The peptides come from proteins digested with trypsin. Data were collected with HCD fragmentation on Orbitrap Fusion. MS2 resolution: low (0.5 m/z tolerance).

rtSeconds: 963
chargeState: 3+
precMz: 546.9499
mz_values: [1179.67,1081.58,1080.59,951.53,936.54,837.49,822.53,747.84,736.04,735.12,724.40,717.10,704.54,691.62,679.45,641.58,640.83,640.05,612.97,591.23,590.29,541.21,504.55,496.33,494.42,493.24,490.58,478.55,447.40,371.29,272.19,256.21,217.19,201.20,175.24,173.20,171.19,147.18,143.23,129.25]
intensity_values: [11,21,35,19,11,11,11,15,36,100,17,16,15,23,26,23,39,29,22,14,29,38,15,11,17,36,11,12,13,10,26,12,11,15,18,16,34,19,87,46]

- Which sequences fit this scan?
  AVSTTVEEENKLYR - secure, 99%

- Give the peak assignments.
  175.24 [y1]; 822.53 [y6]; 951.53 [y7]; 1080.59 [y8]; 1179.67 [y9]; 590.29 [y9^2]; 640.83 [y10^2]; 691.62 [y11^2]; 735.12 [y12^2]; 490.58 [y12^3]; 171.19 [b2]; 143.23 [a2]; 1081.58 [y8 M+1]

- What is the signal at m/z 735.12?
  mz=735.12; ion=y12^2; description=the last 12 residues (STTVEEENKLYR), charge 2+

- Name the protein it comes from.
  Abnormal spindle-like microcephaly-associated protein homolog (Aspm, Q8CJ27), residues 2883 to 2896.